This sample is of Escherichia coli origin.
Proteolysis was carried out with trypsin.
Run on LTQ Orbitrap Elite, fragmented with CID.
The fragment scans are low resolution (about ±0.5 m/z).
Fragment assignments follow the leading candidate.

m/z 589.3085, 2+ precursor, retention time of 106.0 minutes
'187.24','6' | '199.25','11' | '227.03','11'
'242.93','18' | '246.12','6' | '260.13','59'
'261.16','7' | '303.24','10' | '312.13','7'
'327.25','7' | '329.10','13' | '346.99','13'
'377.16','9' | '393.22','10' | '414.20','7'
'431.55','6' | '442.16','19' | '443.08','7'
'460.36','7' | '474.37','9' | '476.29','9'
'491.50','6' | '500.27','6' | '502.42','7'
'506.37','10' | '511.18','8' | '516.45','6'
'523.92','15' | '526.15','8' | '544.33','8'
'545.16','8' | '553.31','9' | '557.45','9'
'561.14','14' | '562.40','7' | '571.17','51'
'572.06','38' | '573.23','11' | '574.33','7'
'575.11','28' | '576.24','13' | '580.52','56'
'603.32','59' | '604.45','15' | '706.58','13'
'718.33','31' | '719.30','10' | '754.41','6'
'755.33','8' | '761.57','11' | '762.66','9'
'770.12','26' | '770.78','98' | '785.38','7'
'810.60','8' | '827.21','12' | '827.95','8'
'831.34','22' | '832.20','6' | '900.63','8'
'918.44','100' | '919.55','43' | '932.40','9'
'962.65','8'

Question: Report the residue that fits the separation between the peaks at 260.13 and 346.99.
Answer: Between the peaks lies a gap of 86.86, matching serine (S), for which the residue mass is 87.03.

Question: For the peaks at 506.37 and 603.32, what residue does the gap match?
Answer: The gap comes to 96.95. The residue that fits is proline (P), residue mass 97.05.

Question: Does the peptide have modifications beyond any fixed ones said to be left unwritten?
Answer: Modifications to report: none.

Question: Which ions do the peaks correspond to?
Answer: y2 = 246.12; y3 = 393.22; y4 = 506.37; y5 = 603.32; y6 = 718.33; y7 = 831.34; y8 = 918.44; y9++ = 523.92; b2 = 260.13; b3 = 346.99; b5 = 575.11; b7 = 785.38; b8 = 932.40; b2-NH3 = 242.93; b3-H2O = 329.10; b4-H2O = 442.16; parent-H2O++ = 580.52; b5 13C = 576.24; y5 13C = 604.45; y6 13C = 719.30; y7 13C = 832.20; y8 13C = 919.55

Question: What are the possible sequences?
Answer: MQSLDPLFAR
Posterior probability: 99%
Other possibilities: -